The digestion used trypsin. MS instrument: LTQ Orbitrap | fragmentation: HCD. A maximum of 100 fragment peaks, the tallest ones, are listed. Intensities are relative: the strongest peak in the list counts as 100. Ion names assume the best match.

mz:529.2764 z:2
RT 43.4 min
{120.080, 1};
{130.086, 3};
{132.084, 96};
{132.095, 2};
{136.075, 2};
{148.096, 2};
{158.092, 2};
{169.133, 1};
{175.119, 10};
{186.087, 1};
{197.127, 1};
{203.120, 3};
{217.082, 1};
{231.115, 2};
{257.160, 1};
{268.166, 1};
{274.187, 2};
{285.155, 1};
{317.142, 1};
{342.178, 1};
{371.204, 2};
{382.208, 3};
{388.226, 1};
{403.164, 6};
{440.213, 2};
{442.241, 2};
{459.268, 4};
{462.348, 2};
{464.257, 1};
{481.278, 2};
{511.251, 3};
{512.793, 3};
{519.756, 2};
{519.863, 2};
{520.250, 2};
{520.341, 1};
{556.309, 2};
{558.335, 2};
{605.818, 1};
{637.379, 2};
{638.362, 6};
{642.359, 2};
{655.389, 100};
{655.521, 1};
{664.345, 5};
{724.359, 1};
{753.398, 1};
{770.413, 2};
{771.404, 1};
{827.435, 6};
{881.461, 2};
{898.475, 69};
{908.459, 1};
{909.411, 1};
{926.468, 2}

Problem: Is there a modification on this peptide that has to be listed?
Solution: Yes. Reportable: dimethylation on the N-terminus.

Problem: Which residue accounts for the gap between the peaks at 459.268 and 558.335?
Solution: The step is 99.067; valine (V) has residue mass 99.068 and matches it.

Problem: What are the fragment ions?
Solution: 175.119: y1+; 274.187: y2+; 388.226: y3+; 459.268: y4+; 558.335: y5+; 655.389: y6+; 770.413: y7+; 827.435: y8+; 898.475: y9+; 231.115: b2+; 403.164: b4+; 158.092: y1-NH3+; 257.160: y2-NH3+; 371.204: y3-NH3+; 442.241: y4-NH3+; 638.362: y6-NH3+; 132.084: a1+; 203.120: a2+; 169.133: internal PV-CO; 186.087: internal AN; 197.127: internal PV; 268.166: internal PVA; 285.155: internal VAN; 382.208: internal PVAN; 481.278: internal PVANV

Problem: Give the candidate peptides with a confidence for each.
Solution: [Dimethyl]-MAGDPVANVR (fairly confident, 90%)

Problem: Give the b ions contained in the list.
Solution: b2 and b4.